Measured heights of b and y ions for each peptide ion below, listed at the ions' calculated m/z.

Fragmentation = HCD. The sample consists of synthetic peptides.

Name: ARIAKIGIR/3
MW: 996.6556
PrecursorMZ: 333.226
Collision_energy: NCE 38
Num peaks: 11
175.119 84 y_1
228.146 50 b_2
288.203 7 y_2
327.227 2 b_6^2
341.230 21 b_3
345.224 100 y_3
412.267 19 b_4
458.309 34 y_4
540.362 37 b_5
586.404 3 y_5
657.441 2 y_6

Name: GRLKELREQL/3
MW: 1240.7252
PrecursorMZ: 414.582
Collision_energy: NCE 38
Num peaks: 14
132.102 32 y_1
214.130 100 b_2
292.679 24 b_5^2
327.214 34 b_3
349.221 5 b_6^2
427.272 31 b_7^2
455.309 42 b_4
491.793 42 b_8^2
545.304 35 y_4
555.823 21 b_9^2
584.352 23 b_5
658.388 19 y_5
697.436 7 b_6
787.431 8 y_6

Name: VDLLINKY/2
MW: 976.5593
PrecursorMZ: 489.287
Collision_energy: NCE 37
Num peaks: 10
182.081 83 y_1
215.103 100 b_2
310.176 82 y_2
328.187 53 b_3
424.219 67 y_3
441.271 6 b_4
537.303 40 y_4
650.387 24 y_5
763.471 13 y_6
878.498 9 y_7

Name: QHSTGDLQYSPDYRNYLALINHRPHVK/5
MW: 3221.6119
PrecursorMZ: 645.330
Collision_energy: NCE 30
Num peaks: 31
147.113 13 y_1
246.181 7 y_2
266.125 8 b_2
313.630 11 b_6^2
370.172 18 b_7^2
387.230 3 y_6^2
434.201 10 b_8^2
444.252 5 y_7^2
480.293 13 y_4
500.794 10 y_8^2
511.226 5 b_5
515.733 3 b_9^2
557.336 5 y_9^2
592.854 11 y_10^2
626.253 59 b_6
632.023 57 y_15^3
636.394 5 y_5
649.396 5 y_11^2
670.366 10 y_16^3
702.717 72 y_17^3
731.727 66 y_18^3
739.337 34 b_7
773.453 10 y_6
786.082 100 y_19^3
828.768 13 y_20^3
867.396 28 b_8
887.496 18 y_7
947.532 5 y_15^2
1000.580 8 y_8
1053.571 5 y_17^2
1113.664 2 y_9

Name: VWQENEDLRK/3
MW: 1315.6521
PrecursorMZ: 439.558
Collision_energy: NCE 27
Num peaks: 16
147.113 5 y_1
208.653 5 y_3^2
266.166 3 y_4^2
286.155 25 b_2
303.214 5 y_2
387.709 8 y_6^2
414.214 3 b_3
416.298 31 y_3
452.230 15 y_7^2
516.259 75 y_8^2
531.325 19 y_4
609.299 100 y_9^2
660.367 8 y_5
774.410 17 y_6
903.453 24 y_7
1031.512 5 y_8

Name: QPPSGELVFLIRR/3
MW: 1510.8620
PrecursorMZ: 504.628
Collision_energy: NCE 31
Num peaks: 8
175.119 4 y_1
352.732 1 y_5^2
458.808 4 y_7^2
523.329 1 y_8^2
551.840 10 y_9^2
595.356 24 y_10^2
643.883 100 y_11^2
704.457 1 y_5

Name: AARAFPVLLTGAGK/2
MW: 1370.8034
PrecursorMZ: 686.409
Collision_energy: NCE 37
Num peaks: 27
143.081 1 b_2
147.113 25 y_1
204.134 71 y_2
275.171 30 y_3
299.183 10 b_3
332.193 47 y_4
357.208 11 b_7^2
370.220 5 b_4
413.750 19 b_8^2
433.241 42 y_5
470.292 5 b_9^2
517.288 20 b_5
520.816 3 b_10^2
546.325 13 y_6
549.327 1 b_11^2
614.341 3 b_6
659.409 7 y_7
713.409 73 b_7
826.493 100 b_8
855.530 12 y_9
939.577 30 b_9
1002.598 2 y_10
1040.625 10 b_10
1073.635 1 y_11
1097.647 18 b_11
1168.684 14 b_12
1225.705 12 b_13

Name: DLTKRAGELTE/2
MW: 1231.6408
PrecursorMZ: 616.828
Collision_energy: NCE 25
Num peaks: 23
148.060 24 y_1
229.118 35 b_2
249.108 82 y_2
330.166 12 b_3
362.192 12 y_3
436.235 13 b_8^2
452.248 8 y_8^2
491.235 2 y_4
492.777 54 b_9^2
502.772 61 y_9^2
543.301 100 b_10^2
548.256 1 y_5
559.314 57 y_10^2
614.362 6 b_5
619.293 3 y_6
685.399 3 b_6
742.421 3 b_7
775.394 7 y_7
871.463 11 b_8
903.489 7 y_8
984.547 18 b_9
1004.537 11 y_9
1085.595 3 b_10

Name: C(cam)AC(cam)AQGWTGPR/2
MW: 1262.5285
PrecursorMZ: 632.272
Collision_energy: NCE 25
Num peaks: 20
175.119 36 y_1
232.075 59 b_2
272.172 8 y_2
329.193 30 y_3
392.106 62 b_3
430.241 37 y_4
463.143 22 b_4
516.738 22 y_9^2
552.256 3 y_10^2
591.201 20 b_5
616.320 19 y_5
648.223 4 b_6
673.342 98 y_6
801.400 64 y_7
834.302 6 b_7
872.437 77 y_8
935.350 5 b_8
992.371 2 b_9
1032.468 100 y_9
1103.505 8 y_10

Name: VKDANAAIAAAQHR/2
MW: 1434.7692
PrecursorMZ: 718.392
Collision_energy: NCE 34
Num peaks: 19
175.119 42 y_1
228.171 19 b_2
312.178 11 y_2
343.198 17 b_3
414.235 12 b_4
440.236 8 y_3
511.274 21 y_4
528.278 7 b_5
582.311 31 y_5
599.315 11 b_6
653.348 100 y_6
668.858 32 y_13^2
670.352 13 b_7
766.432 73 y_7
837.469 95 y_8
908.506 52 y_9
1022.549 46 y_10
1093.586 36 y_11
1208.613 86 y_12

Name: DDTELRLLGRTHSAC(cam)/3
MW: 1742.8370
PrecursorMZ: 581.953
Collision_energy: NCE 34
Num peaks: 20
179.048 100 y_1
231.061 18 b_2
250.086 19 y_2
332.109 4 b_3
337.118 3 y_3
365.672 2 b_6^2
507.267 3 b_9^2
585.317 3 b_10^2
585.812 6 y_10^2
635.841 2 b_11^2
642.354 19 y_11^2
704.371 25 b_12^2
706.875 19 y_12^2
747.887 18 b_13^2
757.399 41 y_13^2
783.405 26 b_14^2
788.347 6 y_7
814.912 7 y_14^2
843.421 2 b_7
901.431 2 y_8

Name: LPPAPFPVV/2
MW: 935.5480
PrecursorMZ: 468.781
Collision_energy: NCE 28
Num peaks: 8
118.086 9 y_1
211.144 7 b_2
314.207 9 y_3
379.234 7 b_4
476.287 5 b_5
623.355 100 b_6
726.419 5 y_7
819.476 11 b_8